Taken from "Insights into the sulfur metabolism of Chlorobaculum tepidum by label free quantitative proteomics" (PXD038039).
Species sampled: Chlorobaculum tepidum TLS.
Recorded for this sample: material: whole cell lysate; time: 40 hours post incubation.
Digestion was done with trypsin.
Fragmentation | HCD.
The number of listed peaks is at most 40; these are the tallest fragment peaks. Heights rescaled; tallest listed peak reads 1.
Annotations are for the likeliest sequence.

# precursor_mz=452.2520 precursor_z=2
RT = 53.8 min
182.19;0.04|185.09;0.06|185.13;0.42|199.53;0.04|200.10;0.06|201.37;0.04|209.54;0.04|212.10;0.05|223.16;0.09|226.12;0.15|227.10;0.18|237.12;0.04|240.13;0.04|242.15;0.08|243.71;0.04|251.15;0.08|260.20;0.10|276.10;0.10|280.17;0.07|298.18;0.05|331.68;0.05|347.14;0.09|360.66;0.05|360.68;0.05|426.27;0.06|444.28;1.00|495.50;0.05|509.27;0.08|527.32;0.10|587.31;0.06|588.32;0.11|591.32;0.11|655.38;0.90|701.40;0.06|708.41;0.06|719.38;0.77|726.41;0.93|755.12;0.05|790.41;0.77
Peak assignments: 260.20 [y2 +LK] | 444.28 [y4 +PS] | 591.32 [y5 +M[+15.9949]] | 331.68 [y6 2+ +A] | 719.38 [y7 +G] | 790.41 [y8 +A] | 185.13 [b2 +IA] | 242.15 [b3 +G] | 426.27 [y4-H2O] | 527.32 [y5-CH4SO] | 655.38 [y7-CH4SO] | 726.41 [y8-CH4SO] | 185.09 [int. PS] | 200.10 [int. AGA] | 276.10 [int. GAM[+15.9949]] | 280.17 [int. PSL-H2O] | 298.18 [int. PSL] | 347.14 [int. AGAM[+15.9949]]
Candidates, best first:
1) IAGAM[+15.9949]PSLK: 99%
Elemental formula: C39H70N10O12S
Intensity explained: 80%
Bond coverage: 6 of 8
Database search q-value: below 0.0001
Species: Chlorobaculum tepidum
Order not shown by the fragments: P6-S7, L8-K9